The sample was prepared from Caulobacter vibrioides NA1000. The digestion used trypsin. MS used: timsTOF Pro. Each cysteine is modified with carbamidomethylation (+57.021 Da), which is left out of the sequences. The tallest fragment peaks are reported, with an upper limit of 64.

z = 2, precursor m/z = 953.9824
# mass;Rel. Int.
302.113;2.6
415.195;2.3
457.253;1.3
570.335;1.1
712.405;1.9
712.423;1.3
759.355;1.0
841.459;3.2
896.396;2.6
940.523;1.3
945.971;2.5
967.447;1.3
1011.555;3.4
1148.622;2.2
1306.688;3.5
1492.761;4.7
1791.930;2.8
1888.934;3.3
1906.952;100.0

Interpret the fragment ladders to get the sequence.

The precursor ion at m/z 953.9824 carries charge 2+, so its neutral mass is 1905.950 Da.

y series, read from the C-terminus, starting from water plus a proton (19.018):
y(n) 457.253: +438.235 = residues left unassigned
y(n) 570.335: +113.082 = L/I
y(n) 712.405: +142.070 = possibly A + A
y(n) 841.459: +129.054 = E
y(n) 940.523: +99.064 = V
y(n) 1011.555: +71.032 = A
y(n) 1148.622: +137.067 = H
y(n) 1306.688: +158.066 = tentatively A + S, or G + T, order unknown
y(n) 1492.761: +186.073 = W
y(n) 1791.930: +299.169 = tentatively L/I + W, order unknown
Spacing between the final y ion and MH+: 115.03 = D

Stepping through the b ions from the N-terminus, beginning from a proton (1.007):
b2 302.113: +301.106 = tentatively D + W, order unknown
b3 415.195: +113.082 = L/I
b(n) 759.355: +344.160 = residues left unassigned
b(n) 896.396: +137.041 = H
b(n) 967.447: +71.051 = A

Given the precursor mass, the b ion at 302.113 and the y ion at 1791.930 break bonds that are 186.08 apart: W

Reading, N- to C-terminus: DWLW<158.066>HAVE<142.070>L<438.235> (unresolved stretches are given as masses). I and L are not distinguished.

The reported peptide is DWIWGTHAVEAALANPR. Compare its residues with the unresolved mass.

GT weighs 158.069, for the gap of 158.066.
AA weighs 142.074, for the gap of 142.070.
ANPR weighs 438.234, for the gap of 438.235.
Its calculated mass is 1905.949 Da, and the precursor gives 1905.950.

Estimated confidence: 99%
Fragment annotation: 302.113 b(2); 415.195 b(3); 457.253 y(4); 570.335 y(5); 712.405 y(7); 759.355 b(6); 841.459 y(8); 896.396 b(7); 940.523 y(9); 967.447 b(8); 1011.555 y(10); 1148.622 y(11); 1306.688 y(13); 1492.761 y(14); 1791.930 y(16); 1906.952 precursor